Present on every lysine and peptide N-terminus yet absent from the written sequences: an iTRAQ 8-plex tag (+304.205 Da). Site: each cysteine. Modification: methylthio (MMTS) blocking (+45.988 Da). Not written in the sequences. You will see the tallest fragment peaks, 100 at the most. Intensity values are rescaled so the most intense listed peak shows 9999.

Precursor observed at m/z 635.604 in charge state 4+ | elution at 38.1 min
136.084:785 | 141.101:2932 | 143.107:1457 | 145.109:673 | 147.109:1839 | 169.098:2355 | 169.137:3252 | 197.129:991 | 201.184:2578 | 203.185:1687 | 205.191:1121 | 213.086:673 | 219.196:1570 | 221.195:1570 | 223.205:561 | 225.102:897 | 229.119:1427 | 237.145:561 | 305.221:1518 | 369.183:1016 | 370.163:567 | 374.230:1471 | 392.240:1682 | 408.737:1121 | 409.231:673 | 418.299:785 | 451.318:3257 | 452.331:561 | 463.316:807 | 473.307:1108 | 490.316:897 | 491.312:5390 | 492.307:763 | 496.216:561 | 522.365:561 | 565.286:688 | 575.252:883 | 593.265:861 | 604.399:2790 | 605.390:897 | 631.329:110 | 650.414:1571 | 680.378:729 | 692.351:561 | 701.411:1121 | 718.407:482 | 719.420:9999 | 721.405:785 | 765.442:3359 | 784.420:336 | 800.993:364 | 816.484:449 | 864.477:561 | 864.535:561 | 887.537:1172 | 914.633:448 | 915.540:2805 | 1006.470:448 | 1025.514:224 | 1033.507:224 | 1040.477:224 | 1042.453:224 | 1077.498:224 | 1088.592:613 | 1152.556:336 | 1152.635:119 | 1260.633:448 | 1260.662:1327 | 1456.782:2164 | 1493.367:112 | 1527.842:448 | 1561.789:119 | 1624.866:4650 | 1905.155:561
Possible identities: {"SVIDPVPAPVGDSHVDGAAK": "99%"}
PTMs: only the fixed ones; Calculated mass: 2538.3903 Da; Matched intensity: 56%; Cleavages seen: 13 of 19; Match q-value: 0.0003; Protein: Serine/threonine-protein kinase PAK 2 (PAK2, Q13177); Protein's organism: Homo sapiens; Neutral mass: 2538.387 Da
Identified fragments: y1 451.32, y2 522.37, y4 650.41, y5 765.44, y8 1088.59, y10 1260.66, y12 1456.78, y14 1624.87, b1 392.24, b2 491.31, b3 604.40, b4 719.42, b5 816.48, b6 915.54, b2-H2O 473.31, b4-H2O 701.41, a2 463.32, internal PA-CO 141.10, internal PA 169.10, internal PV 197.13, internal DP 213.09, internal ID 229.12, internal PVGDSH 593.27

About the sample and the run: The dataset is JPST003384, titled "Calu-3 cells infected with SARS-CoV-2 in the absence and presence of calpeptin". Source organism: Homo sapiens. Protease used: trypsin. What were the spectra measured on? TripleTOF 5600.